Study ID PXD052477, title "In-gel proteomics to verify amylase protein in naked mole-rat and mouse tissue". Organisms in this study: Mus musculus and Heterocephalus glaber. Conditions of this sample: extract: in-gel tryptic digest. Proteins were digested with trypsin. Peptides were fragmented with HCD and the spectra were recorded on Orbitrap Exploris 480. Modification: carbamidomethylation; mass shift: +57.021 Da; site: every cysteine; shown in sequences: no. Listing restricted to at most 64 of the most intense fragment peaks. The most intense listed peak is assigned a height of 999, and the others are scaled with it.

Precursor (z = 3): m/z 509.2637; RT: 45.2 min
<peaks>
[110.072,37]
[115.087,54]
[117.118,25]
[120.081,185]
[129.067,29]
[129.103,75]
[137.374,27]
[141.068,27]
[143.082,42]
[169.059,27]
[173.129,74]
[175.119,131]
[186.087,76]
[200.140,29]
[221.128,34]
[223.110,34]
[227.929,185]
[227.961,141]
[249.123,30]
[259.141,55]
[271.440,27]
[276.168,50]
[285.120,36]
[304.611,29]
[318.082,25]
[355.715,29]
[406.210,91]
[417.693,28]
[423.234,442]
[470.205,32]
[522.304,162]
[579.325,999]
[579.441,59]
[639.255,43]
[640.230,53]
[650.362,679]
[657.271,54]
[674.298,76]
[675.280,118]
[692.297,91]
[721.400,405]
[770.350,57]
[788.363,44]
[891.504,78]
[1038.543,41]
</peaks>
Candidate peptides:
  ANNSTFGLAAGVFTR, 0.99
PTMs: none; Molecular formula: C67H104N20O21; Calculated mass: 1524.7685 Da; Error: +0.5 ppm; Share of listed intensity explained: 75%; Bonds covered: 10 of 14; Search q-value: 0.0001; Protein match: 4-trimethylaminobutyraldehyde dehydrogenase (ALDH9A1, G5AQ32); Residues: 436-450; Observed mass: 1524.769 Da
What each peak is: y1 +R at 175.119; y2 +T at 276.168; y3 +F at 423.234; y4 +V at 522.304; y5 +G at 579.325; y6 +A at 650.362; y7 +A at 721.400; y9 +GL at 891.504; b2 +AN at 186.087; b7 at 692.297; y2-NH3 at 259.141; y3-NH3 at 406.210; b2-NH3 at 169.059; b7-NH3 at 675.280; b8-NH3 at 788.363; AA-CO internal at 115.087; AG internal at 129.067; AA internal at 143.082; TF-CO internal at 221.128; TF internal at 249.123; imm(F) at 120.081